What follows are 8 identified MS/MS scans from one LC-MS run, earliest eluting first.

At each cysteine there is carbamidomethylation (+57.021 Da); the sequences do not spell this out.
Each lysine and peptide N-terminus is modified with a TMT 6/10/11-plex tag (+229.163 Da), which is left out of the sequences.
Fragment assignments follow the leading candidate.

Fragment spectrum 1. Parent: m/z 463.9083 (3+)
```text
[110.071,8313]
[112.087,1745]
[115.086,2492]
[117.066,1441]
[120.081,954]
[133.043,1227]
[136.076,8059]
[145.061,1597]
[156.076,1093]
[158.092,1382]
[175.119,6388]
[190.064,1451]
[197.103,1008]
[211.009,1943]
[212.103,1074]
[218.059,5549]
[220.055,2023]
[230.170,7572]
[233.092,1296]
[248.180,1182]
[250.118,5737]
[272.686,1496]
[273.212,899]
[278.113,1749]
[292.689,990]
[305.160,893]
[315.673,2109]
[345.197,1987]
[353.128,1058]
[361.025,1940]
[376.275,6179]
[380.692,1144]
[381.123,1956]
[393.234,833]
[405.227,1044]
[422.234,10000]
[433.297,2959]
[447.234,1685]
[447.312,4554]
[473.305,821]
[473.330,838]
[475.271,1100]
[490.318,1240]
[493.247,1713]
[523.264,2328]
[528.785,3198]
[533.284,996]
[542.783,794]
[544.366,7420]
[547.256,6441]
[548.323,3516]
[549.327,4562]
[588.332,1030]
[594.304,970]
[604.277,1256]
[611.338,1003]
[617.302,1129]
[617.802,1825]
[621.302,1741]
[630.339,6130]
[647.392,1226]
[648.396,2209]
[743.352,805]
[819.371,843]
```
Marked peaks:
y1 +R 175.119
y3 +VM 405.227
y4 +Q 533.284
y5 +P 630.339
y5^2 315.673
y7^2 +GR 422.234
y9^2 +SD 523.264
b1 +D 345.197
b3 +SD 547.256
b4 +G 604.277
b5^2 +R 380.692
b7^2 +PQ 493.247
b8^2 +V 542.783
y1-17 158.092
b5-17 743.352
immonium R-17 112.087
whole tag 230.170
Match: DSDGRPQVMR
Confidence: very high
Precursor mass error: -0.2 ppm; Bonds covered: 8 of 9; Observed mass: 1388.703 Da

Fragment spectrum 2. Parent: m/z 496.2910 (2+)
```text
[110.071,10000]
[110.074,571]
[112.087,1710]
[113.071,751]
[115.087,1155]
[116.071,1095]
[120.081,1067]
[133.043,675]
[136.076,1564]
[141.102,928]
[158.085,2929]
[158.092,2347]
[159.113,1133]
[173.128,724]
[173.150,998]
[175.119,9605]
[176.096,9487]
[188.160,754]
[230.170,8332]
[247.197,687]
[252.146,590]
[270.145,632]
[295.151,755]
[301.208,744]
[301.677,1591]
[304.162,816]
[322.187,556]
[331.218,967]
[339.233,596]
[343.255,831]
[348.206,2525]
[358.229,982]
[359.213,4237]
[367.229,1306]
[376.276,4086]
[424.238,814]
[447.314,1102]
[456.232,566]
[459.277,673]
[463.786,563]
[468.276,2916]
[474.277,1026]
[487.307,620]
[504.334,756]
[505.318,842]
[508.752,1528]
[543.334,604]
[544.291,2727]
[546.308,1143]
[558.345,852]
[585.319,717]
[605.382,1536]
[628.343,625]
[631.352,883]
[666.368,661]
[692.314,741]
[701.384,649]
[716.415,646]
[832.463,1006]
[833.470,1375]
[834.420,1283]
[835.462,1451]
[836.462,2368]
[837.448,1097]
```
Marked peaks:
y1 +R 175.119
b1 +A 301.208
b2 +G 358.229
b3 +T 459.277
b4 +S 546.308
b6 +LG 716.415
y1-17 158.092
immonium R-17 112.087
whole tag 230.170
Match: AGTSLGTR
Confidence: high
Precursor mass error: +1.4 ppm; Bonds covered: 6 of 7; Source protein: NADH dehydrogenase [ubiquinone] 1 alpha subcomplex subunit 4-like 2 (Ndufa4l2, Q4FZG9); Observed mass: 990.567 Da

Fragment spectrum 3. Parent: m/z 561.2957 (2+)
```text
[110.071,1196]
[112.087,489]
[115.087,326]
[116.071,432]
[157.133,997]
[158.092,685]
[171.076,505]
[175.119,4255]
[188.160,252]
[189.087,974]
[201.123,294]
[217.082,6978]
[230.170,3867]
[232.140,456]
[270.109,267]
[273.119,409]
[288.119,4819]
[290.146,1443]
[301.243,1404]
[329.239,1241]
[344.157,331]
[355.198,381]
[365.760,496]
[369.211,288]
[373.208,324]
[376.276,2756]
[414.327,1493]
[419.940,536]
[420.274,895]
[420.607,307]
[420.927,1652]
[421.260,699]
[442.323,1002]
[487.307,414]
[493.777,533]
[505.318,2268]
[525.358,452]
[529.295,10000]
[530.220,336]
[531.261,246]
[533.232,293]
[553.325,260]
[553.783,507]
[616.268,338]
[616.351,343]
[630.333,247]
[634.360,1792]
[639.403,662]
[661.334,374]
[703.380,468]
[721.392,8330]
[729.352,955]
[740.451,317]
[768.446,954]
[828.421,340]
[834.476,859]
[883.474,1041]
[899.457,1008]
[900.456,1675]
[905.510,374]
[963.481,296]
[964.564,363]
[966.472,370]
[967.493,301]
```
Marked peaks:
y1 +R 175.119
y2 +D 290.146
y4 +NE 533.232
b1 +V 329.239
b2 +I 442.323
y1-17 158.092
y2-17 273.119
y5-64 616.268
y6-64 729.352
b3-64 525.358
b4-64 639.403
b5-64 768.446
b6-64 883.474
a1 301.243
a2 414.327
precursor-64^2 529.295
immonium R-17 112.087
whole tag 230.170
Match: VIM(ox)NEDR
Confidence: very high
Precursor mass error: +1.7 ppm; Bonds covered: 5 of 6; Source protein: Coagulation factor XIII A chain (F13a1, Q8BH61); Observed mass: 1120.577 Da

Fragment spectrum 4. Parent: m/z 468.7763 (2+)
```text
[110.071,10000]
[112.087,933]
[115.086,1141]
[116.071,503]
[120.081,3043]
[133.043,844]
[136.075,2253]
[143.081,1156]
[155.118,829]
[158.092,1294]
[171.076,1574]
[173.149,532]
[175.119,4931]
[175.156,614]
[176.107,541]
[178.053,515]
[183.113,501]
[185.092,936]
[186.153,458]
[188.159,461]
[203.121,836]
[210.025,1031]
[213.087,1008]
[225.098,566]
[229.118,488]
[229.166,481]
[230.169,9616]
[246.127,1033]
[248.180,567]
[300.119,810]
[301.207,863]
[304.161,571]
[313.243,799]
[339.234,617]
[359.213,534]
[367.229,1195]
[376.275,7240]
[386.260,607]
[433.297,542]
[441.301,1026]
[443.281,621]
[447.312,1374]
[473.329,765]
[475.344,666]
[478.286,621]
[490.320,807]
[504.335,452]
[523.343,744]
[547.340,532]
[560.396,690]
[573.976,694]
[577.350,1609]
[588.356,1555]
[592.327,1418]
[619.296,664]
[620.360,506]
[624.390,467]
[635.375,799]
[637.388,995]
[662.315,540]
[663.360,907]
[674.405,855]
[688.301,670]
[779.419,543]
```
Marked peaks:
y1 +R 175.119
b1 +A 301.207
b3 +AA 443.281
b5 +YG 663.360
y1-17 158.092
a5 635.375
immonium R-17 112.087
immonium Y 136.075
whole tag 230.169
Match: AAAYGVR
Confidence: high
Precursor mass error: -1.2 ppm; Bonds covered: 4 of 6; Source protein: Hormone-sensitive lipase (Lipe, P54310); Observed mass: 935.538 Da

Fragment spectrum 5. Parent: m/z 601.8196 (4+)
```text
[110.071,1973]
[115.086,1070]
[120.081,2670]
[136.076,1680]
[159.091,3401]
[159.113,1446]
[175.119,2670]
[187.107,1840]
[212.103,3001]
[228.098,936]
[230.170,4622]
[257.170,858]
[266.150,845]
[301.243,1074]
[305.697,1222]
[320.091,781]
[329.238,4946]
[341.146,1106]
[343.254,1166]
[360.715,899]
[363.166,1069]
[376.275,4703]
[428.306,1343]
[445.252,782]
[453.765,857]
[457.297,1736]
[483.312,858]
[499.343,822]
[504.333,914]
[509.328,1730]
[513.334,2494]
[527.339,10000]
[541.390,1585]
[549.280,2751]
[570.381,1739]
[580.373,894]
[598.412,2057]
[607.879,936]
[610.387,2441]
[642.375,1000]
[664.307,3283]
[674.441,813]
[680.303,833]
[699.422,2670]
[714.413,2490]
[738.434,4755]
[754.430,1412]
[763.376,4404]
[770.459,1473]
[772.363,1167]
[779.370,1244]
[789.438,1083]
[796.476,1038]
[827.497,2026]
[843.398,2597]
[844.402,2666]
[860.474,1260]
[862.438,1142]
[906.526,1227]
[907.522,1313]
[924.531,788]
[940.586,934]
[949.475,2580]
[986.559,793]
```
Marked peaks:
y1 +K 376.275
y2 +H 513.334
y2^2 257.170
y3 +E 642.375
y4 +F 789.438
b1 +I 343.254
b2 +N 457.297
b3 +L 570.381
b4 +E 699.422
b5 +A 770.459
internal-PQD 341.146
immonium H 110.071
immonium F 120.081
immonium Y 136.076
whole tag 230.170
Match: INLEAEPQDVNYFEHK
Confidence: very high
Precursor mass error: +0.7 ppm; Bonds covered: 9 of 15; Source protein: PDZ and LIM domain protein 3 (Pdlim3, A0A1B0GSX6); Observed mass: 2403.249 Da

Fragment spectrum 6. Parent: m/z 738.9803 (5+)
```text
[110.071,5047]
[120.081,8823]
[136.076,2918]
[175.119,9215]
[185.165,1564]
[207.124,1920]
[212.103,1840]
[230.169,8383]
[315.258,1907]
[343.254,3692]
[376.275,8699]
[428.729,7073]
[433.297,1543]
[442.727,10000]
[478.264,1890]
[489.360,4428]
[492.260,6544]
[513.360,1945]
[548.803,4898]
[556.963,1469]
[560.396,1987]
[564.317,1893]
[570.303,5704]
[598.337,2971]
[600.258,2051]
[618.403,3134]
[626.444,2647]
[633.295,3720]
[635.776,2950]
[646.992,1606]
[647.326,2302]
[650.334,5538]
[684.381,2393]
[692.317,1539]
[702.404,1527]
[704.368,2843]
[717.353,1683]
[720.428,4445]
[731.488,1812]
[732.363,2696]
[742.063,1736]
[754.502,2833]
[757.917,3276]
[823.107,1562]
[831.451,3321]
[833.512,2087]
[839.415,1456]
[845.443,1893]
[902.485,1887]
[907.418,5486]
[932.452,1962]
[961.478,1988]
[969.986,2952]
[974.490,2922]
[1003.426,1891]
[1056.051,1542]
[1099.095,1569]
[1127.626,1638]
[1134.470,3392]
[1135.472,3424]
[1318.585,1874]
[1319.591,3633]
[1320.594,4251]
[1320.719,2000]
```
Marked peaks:
y1 +R 175.119
y15^2 969.986
y15^3 646.992
y17^3 +PN 717.353
b3 +EYQ 650.334
b5^2 +PH 442.727
b6^2 +V 492.260
b7^2 +I 548.803
b8^2 +V 598.337
y13-17^2 839.415
y15-17^2 961.478
immonium H 110.071
immonium F 120.081
immonium Y 136.076
whole tag 230.169
y15^3 isotope 647.326
Match: EYQPHVIVSTTGPNPFNTLTDRELEEYRR
Confidence: high
Precursor mass error: +0.3 ppm; Bonds covered: 8 of 28; Source protein: Alpha-adducin (Add1, Q9QYC0); Observed mass: 3689.865 Da

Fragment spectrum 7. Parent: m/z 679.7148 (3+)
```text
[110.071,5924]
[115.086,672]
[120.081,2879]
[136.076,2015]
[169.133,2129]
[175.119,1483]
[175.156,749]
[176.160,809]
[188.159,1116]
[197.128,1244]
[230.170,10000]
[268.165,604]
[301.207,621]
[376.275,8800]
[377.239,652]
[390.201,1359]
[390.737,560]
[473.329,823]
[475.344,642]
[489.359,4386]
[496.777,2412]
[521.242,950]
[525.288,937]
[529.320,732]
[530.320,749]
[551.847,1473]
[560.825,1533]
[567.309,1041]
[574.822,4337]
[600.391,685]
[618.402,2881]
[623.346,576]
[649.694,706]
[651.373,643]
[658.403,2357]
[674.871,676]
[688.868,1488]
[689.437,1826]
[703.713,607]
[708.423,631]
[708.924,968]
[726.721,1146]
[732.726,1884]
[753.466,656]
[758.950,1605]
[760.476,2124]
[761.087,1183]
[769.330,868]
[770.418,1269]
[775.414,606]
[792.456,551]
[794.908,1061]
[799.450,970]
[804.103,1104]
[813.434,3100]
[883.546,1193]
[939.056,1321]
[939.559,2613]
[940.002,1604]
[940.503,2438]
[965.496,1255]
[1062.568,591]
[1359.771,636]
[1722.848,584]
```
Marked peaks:
y1 +K 376.275
y8^2 758.950
b1 +C 390.201
b2 +M 521.242
immonium F 120.081
immonium Y 136.076
whole tag 230.170
Match: CMPTFQFYKK
Confidence: high
Precursor mass error: +1.5 ppm; Bonds covered: 3 of 9; Source protein: Thioredoxin (Txn, P10639); Observed mass: 2036.123 Da

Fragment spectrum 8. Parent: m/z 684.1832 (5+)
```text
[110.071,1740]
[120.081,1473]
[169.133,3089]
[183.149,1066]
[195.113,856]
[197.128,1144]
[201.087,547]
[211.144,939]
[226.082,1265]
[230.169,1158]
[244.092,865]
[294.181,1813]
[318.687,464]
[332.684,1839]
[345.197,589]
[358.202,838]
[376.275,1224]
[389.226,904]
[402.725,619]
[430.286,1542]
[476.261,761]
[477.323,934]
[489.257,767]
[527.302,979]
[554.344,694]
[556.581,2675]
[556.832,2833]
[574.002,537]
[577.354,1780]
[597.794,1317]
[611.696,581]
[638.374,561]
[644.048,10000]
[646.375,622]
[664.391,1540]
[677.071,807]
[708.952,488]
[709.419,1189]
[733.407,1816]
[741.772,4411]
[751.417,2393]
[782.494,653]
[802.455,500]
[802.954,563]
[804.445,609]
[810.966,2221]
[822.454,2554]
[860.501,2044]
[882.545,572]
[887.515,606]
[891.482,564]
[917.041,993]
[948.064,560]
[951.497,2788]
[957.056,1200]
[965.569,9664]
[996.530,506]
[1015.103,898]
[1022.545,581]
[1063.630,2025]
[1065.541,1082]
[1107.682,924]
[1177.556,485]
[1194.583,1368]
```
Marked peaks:
y8 1107.682
y8^2 554.344
y12^2 810.966
y13^2 +V 860.501
y13^3 574.002
y14^2 +L 917.041
y14^3 611.696
y15^2 +P 965.569
y15^3 644.048
y16^2 +V 1015.103
y16^3 677.071
y17^2 +P 1063.630
y17^3 709.419
y18^3 +P 741.772
y25^3 996.530
b2 +SL 430.286
b3 +F 577.354
b4 +S 664.391
b5 +S 751.417
b6 +A 822.454
b7 +E 951.497
b8 +N 1065.541
b9 +E 1194.583
y12-17^2 802.455
y15-17^2 957.056
b4-18 646.375
b5-18 733.407
b6-18 804.445
b9-17 1177.556
internal-PV-28 169.133
internal-PL-28 183.149
internal-PP 195.113
internal-PV 197.128
internal-AE 201.087
internal-PL 211.144
internal-EN-18 226.082
internal-EN 244.092
internal-PPV 294.181
immonium F 120.081
whole tag 230.169
y12-17^2 isotope 802.954
Match: SLFSSAENEPPVPLVGNWRPPQPVKGR
Confidence: very high
Precursor mass error: +0.8 ppm; Bonds covered: 15 of 26; Source protein: Carbonic anhydrase 3 (Ca3, P16015); Observed mass: 3415.880 Da

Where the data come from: The biological material was derived from Mus musculus. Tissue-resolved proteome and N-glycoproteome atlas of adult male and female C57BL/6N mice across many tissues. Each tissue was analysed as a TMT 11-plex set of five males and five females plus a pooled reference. Sample conditions: strain: C57BL/6N; sex: male and female mixed in TMT set. Protease for the digest: trypsin. Spectra from Orbitrap Exploris 240, fragmentation method HCD.